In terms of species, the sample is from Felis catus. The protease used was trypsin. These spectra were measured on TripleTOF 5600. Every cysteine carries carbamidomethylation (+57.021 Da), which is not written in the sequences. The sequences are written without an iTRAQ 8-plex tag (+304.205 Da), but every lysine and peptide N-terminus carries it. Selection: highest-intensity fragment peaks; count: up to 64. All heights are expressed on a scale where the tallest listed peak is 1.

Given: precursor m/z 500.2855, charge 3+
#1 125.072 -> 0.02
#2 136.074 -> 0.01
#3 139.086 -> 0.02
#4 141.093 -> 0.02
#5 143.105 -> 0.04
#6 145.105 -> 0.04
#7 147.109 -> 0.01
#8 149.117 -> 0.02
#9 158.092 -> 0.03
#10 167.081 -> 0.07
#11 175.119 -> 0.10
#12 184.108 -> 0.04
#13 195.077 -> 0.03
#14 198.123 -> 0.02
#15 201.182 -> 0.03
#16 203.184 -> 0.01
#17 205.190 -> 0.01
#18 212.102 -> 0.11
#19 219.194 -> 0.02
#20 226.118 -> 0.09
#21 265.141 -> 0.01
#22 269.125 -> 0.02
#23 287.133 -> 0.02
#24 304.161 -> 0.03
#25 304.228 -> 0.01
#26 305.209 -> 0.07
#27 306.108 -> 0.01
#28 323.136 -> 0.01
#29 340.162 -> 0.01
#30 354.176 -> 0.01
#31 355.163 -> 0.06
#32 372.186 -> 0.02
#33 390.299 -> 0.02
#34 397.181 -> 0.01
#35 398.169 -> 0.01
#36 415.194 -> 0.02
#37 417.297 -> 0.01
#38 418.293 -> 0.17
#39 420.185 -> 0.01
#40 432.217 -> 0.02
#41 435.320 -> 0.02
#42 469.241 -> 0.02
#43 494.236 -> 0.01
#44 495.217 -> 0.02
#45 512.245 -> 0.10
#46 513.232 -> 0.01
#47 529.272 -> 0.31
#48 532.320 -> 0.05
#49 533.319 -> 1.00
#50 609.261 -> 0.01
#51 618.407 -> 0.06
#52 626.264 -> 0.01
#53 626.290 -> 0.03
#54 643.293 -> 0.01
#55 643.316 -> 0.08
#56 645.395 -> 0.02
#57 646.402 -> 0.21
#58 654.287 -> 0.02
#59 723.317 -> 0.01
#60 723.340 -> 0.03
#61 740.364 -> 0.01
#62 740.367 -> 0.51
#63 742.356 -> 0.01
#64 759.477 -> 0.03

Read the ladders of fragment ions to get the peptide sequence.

The neutral mass calculated from the precursor m/z 500.2855 and charge 3+ is 1497.835 Da.

y series, reading in from the C-terminus, initial value water plus a proton (19.018):
y1 175.119: +156.101 = R
y2 304.161: +129.042 = E
y3 432.217: +128.056 = Q
y4 529.272: +97.055 = P
y5 643.316: +114.044 = N
y6 740.367: +97.051 = P
Gap between the last y ion and the whole peptide (MH+): 758.47 = a gap (residues unknown)

From the N-terminus, the b series, with one proton (1.007) as its origin:
b1 418.293: +417.286 = L/I with the terminal +304.21
b2 533.319: +115.026 = D
b3 646.402: +113.083 = L/I
b4 759.477: +113.075 = L/I

The match is IDIIPNPQER (calculated mass 1497.846 Da). These steps cannot tell L from I.

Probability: 99%
Matched peaks:
175.12: y1
304.16: y2
432.22: y3
529.27: y4
265.14: y4(2+)
643.32: y5
740.37: y6
418.29: b1
533.32: b2
646.40: b3
759.48: b4
158.09: y1-NH3
287.13: y2-NH3
415.19: y3-NH3
512.25: y4-NH3
626.29: y5-NH3
723.34: y6-NH3
390.30: a1
618.41: a3
184.11: int. PN-CO
198.12: int. PQ-CO
212.10: int. PN
226.12: int. PQ
340.16: int. NPQ
355.16: int. PQE
305.21: intact tag